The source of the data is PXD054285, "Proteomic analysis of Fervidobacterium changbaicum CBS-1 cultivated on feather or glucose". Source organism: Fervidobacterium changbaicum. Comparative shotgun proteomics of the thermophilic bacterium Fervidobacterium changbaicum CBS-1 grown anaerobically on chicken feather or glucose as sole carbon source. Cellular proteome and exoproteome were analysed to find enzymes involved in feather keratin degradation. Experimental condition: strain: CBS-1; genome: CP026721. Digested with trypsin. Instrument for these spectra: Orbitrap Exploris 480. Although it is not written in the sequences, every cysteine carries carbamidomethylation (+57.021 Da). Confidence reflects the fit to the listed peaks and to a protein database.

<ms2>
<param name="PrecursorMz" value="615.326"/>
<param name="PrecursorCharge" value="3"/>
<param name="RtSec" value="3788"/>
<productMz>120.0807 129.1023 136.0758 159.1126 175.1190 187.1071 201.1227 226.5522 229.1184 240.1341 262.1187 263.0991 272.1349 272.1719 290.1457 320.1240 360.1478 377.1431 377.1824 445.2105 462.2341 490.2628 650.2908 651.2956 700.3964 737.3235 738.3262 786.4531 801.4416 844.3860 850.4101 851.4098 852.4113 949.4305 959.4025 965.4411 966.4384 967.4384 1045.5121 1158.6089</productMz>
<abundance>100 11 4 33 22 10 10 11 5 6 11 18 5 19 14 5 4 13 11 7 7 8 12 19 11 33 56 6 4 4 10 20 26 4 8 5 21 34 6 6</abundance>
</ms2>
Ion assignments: 175.1190 = y_1 +R, 700.3964 = y_6, 801.4416 = y_7 +T, 1045.5121 = y_9 +ED, 187.1071 = b_2 +SV, 159.1126 = a_2
Match: SVEIEKLEDTPSEVIR
Est. probability: 0.90
Bond coverage: 5 of 15
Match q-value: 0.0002
Protein match: Peptidase M3 (CBS1_07060, A0AAE5XCE6)
Residues: 110-125
Taxon: Fervidobacterium changbaicum